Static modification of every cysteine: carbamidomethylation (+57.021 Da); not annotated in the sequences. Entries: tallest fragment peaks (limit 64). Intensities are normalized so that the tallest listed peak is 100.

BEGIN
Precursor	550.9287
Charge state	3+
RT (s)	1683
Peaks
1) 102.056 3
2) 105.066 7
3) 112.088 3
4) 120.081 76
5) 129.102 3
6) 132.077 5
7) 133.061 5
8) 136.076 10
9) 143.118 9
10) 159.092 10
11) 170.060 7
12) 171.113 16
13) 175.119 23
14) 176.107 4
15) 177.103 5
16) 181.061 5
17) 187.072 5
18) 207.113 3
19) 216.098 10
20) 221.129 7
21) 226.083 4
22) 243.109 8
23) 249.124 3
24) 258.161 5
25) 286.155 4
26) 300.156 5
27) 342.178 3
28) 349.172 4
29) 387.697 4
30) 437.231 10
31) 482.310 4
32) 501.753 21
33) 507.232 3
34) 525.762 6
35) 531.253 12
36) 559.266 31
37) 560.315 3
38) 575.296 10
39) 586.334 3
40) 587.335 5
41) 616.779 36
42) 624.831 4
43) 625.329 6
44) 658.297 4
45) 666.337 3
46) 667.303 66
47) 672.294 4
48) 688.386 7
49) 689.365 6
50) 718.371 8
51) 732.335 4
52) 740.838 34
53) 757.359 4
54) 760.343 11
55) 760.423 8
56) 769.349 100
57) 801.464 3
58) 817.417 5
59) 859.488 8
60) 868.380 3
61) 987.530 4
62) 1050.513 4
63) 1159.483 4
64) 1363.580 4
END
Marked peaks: 175.119: y1 +R, 531.253: y5, 387.697: y7++ +SR, 437.231: y8++ +V, 501.753: y9++ +E, 559.266: y10++ +D, 616.779: y11++ +D, 667.303: y12++ +T, 740.838: y13++ +F, 769.349: y14++ +G, 171.113: b2 +LG, 757.359: y7-NH3, 658.297: y12-H2O++, 760.343: y14-H2O++, 143.118: a2, 221.129: int(FT-CO), 249.124: int(FT), 102.056: Imm-E, 112.088: Imm-R-NH3, 120.081: Imm-F
Top hit: LGFTDDEVSRPGSDR
Posterior probability: 99%
Molecular formula: C68H107N21O27
Calculated monoisotopic mass: 1649.7645 Da
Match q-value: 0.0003
Source protein: Conserved protein (Rv3463, I6X7D4)
Measured neutral mass: 1649.764 Da

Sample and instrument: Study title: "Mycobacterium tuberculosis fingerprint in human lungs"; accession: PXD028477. The study's record names Homo sapiens and Mycobacterium tuberculosis H37Rv. Sample conditions: material: exhaled breath condensate; extract: total protein, trypsin digest. The proteins underwent trypsin digestion. Source instrument: Q Exactive HF-X.